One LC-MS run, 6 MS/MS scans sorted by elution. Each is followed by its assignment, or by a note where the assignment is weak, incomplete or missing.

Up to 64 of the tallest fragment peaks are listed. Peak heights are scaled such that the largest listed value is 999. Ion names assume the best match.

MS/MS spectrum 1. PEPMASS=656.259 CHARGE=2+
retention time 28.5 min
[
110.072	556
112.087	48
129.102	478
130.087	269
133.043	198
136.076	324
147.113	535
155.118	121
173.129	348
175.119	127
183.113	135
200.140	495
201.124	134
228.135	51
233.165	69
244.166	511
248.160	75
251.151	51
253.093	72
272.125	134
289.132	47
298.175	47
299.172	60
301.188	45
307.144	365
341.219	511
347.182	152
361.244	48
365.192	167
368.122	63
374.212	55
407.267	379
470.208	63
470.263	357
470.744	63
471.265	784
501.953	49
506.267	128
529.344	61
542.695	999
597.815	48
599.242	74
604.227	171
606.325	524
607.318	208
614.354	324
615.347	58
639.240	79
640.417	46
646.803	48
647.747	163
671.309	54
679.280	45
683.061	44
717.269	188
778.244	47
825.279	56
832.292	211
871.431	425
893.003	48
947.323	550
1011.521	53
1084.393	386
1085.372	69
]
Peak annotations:
y1+ +K: 147.113
y2+ +C(+57.02): 307.144
y3+ +Y: 470.208
y5+ +SC(+57.02): 717.269
y6+ +D: 832.292
y7+ +D: 947.323
y8+ +H: 1084.393
y8++: 542.695
y9++ +L: 599.242
b2+ +NL: 228.135
b3+ +H: 365.192
y1-H2O+: 129.102
y1-NH3+: 130.087
y2-H2O+: 289.132
b3-H2O+: 347.182
b7-NH3+: 825.279
a2+: 200.140
prec-NH3++: 647.747
internal-LH: 251.151
internal-HD: 253.093
internal-HDD: 368.122
imm. H: 110.072
imm. C(cam): 133.043
imm. Y: 136.076
Rank 1: NLHDDSC(+57.02)YC(+57.02)K
Confidence: 99%
Formula: C52H78N16O20S2
Share of listed intensity explained: 50%
Species: Homo sapiens
Observed mass: 1310.503 Da

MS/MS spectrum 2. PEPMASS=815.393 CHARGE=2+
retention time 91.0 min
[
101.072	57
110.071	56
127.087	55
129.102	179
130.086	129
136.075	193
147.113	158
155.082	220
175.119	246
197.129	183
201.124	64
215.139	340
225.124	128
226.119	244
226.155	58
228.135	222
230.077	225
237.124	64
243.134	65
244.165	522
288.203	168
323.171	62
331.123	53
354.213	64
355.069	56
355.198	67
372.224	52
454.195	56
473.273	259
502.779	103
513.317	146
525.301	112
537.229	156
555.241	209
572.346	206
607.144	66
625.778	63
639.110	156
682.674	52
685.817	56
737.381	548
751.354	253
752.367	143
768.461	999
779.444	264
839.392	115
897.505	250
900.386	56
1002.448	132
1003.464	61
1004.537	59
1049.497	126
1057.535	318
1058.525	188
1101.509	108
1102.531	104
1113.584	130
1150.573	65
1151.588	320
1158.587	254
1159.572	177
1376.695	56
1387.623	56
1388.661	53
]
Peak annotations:
y1+ +K: 147.113
y2+ +P: 244.165
y3+ +Q: 372.224
y4+ +T: 473.273
y5+ +V: 572.346
y7+ +PV: 768.461
y8+ +E: 897.505
y9+ +C(+57.02): 1057.535
y10+ +T: 1158.587
b2+ +EL: 243.134
y1-H2O+: 129.102
y1-NH3+: 130.086
y2-H2O+: 226.155
y3-H2O+: 354.213
y3-NH3+: 355.198
y12-NH3++: 685.817
b2-H2O+: 225.124
b4-H2O+: 454.195
b5-H2O+: 555.241
a2+: 215.139
internal-N(+0.98)NT: 331.123
internal-PVVTQ: 525.301
imm. Q: 101.072
Rank 1: ELN(+0.98)NTC(+57.02)EPVVTQPK
Confidence: 65%
Competing matches: ELNN(+0.98)TC(+57.02)EPVVTQPK (confidence 35%)
Species: Homo sapiens
Observed mass: 1628.771 Da

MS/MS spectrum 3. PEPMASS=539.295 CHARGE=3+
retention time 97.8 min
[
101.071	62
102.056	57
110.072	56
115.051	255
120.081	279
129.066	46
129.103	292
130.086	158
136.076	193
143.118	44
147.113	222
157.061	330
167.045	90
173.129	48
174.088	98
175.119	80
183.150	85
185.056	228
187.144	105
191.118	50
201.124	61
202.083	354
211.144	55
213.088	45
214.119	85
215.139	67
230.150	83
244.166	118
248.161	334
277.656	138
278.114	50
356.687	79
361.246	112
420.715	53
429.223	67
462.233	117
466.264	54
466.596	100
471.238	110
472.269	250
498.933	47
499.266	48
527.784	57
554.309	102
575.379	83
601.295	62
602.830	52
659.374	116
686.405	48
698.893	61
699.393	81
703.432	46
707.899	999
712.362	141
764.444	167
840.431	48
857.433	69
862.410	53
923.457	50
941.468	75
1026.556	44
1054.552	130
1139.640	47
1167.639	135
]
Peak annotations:
y1+ +K: 147.113
y2+ +T: 248.161
y3+ +I: 361.246
y5+ +TL: 575.379
y6+ +Q: 703.432
y10++: 602.830
y11++ +L: 659.374
y12++ +P: 707.899
y12+++: 472.269
b2+ +SN: 202.083
y1-H2O+: 129.103
y1-NH3+: 130.086
y2-H2O+: 230.150
y6-NH3+: 686.405
y12-H2O++: 698.893
y12-NH3++: 699.393
b2-NH3+: 185.056
a2+: 174.088
internal-PLRTED: 712.362
imm. Q: 101.071
imm. E: 102.056
Rank 1: SNPLRTEDQTLITK
Confidence: 99%
Formula: C68H118N20O25
Share of listed intensity explained: 49%
Species: Homo sapiens
Observed mass: 1614.863 Da

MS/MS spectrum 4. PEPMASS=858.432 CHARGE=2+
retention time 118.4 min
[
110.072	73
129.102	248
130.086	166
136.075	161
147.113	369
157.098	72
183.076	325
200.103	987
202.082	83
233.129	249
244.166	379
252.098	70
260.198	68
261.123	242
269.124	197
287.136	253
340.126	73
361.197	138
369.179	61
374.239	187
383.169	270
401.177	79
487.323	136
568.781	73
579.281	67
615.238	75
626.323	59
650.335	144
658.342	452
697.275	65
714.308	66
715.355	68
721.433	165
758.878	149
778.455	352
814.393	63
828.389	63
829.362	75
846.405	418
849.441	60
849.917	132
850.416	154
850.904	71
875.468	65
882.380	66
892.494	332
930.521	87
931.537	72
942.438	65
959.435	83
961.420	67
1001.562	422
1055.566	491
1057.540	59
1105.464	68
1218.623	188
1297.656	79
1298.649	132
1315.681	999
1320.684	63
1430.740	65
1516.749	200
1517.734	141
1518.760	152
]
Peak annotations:
y1+ +K: 147.113
y2+ +L: 260.198
y3+ +N: 374.239
y4+ +L: 487.323
y6+ +PH: 721.433
y7+ +G: 778.455
y8+ +N: 892.494
y9+ +Y: 1055.566
y10+ +Y: 1218.623
y11+ +P: 1315.681
y11++: 658.342
y13+ +SN: 1516.749
y13++: 758.878
b2+ +AQ: 200.103
b3+ +S: 287.136
b4+ +N: 401.177
y1-H2O+: 129.102
y1-NH3+: 130.086
y8-NH3+: 875.468
y11-NH3+: 1298.649
y14-NH3++: 814.393
b2-NH3+: 183.076
b3-H2O+: 269.124
b4-H2O+: 383.169
prec-NH3++: 849.917
internal-SN: 202.082
internal-PY-CO: 233.129
internal-PY: 261.123
imm. H: 110.072
imm. Y: 136.075
prec-NH3++ isotope: 850.416
Rank 1: AQSNPYYNGPHLNLK
Confidence: 99%
Formula: C77H114N22O23
Share of listed intensity explained: 69%
Species: Homo sapiens
Observed mass: 1714.849 Da

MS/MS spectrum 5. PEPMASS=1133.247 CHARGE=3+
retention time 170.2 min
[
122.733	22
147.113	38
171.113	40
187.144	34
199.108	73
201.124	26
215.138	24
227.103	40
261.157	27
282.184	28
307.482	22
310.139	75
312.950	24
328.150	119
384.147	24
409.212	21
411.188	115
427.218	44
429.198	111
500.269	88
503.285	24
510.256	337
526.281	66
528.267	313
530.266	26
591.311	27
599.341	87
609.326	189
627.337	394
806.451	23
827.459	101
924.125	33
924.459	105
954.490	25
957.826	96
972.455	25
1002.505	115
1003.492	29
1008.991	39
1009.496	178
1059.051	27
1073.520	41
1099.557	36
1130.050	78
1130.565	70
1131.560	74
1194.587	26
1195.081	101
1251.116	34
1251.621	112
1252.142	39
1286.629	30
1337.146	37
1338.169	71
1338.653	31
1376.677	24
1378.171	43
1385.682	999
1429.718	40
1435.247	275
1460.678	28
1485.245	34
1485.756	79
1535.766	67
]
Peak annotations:
y13+: 1429.718
y19++: 1009.496
y20++ +Q: 1073.520
y21++ +L: 1130.050
y22++ +E: 1194.587
y23++ +L: 1251.116
y24++ +A: 1286.629
y25++ +T: 1337.146
y26++ +P: 1385.682
y27++ +V: 1435.247
b2+ +TP: 199.108
b3+ +E: 328.150
b4+ +T: 429.198
b5+ +V: 528.267
b6+ +V: 627.337
y10-H2O++: 530.266
y26-H2O++: 1376.677
b3-H2O+: 310.139
b4-H2O+: 411.188
b5-H2O+: 510.256
b6-H2O+: 609.326
a2+: 171.113
a5+: 500.269
a6+: 599.341
internal-TV: 201.124
internal-PE: 227.103
internal-PETV: 427.218
y22++ isotope: 1195.081
y23++ isotope: 1251.621
Rank 1: TPETVVPTALELQPSTSTDRPVTSEPTSQATR selected as M+1
Confidence: 90%
Formula: C143H238N40O55
Share of listed intensity explained: 72%
Species: Homo sapiens
Observed mass: 3396.719 Da (M+1 peak)

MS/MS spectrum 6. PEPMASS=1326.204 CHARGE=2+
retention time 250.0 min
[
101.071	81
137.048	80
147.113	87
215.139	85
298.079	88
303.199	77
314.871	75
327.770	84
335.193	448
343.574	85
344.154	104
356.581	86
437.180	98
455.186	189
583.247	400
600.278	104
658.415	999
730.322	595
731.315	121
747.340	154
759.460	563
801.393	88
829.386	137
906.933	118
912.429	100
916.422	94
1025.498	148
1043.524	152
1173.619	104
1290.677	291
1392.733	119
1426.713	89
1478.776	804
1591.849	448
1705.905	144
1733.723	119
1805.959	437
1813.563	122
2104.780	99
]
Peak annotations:
y1+ +K: 147.113
y3+ +ST: 335.193
y6+ +PLI: 658.415
y7+ +T: 759.460
y12+: 1290.677
y14+ +ST: 1478.776
y15+ +I: 1591.849
y17+ +TL: 1805.959
b3+ +QNT: 344.154
b5+ +QQ: 600.278
b6+ +F: 747.340
b10+: 1173.619
b4-NH3+: 455.186
b5-NH3+: 583.247
b6-NH3+: 730.322
b7-NH3+: 829.386
b9-NH3+: 1043.524
a1+: 101.071
internal-TL: 215.139
Rank 1: QNTQQFVTLISTTMDAITPLISTK
Confidence: 90%
Formula: C116H195N29O39S
Share of listed intensity explained: 75%
Species: Homo sapiens
Observed mass: 2650.393 Da

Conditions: Organism: Homo sapiens. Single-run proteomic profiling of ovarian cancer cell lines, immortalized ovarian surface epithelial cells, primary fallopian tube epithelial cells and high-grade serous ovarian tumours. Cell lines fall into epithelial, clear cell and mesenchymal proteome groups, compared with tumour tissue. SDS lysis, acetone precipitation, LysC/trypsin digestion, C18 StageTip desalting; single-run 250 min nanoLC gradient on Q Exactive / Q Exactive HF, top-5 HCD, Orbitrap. Conditions of this sample: material: cell line; strain: IOSE7576. The digest was prepared with trypsin. Peptide fragmentation: HCD.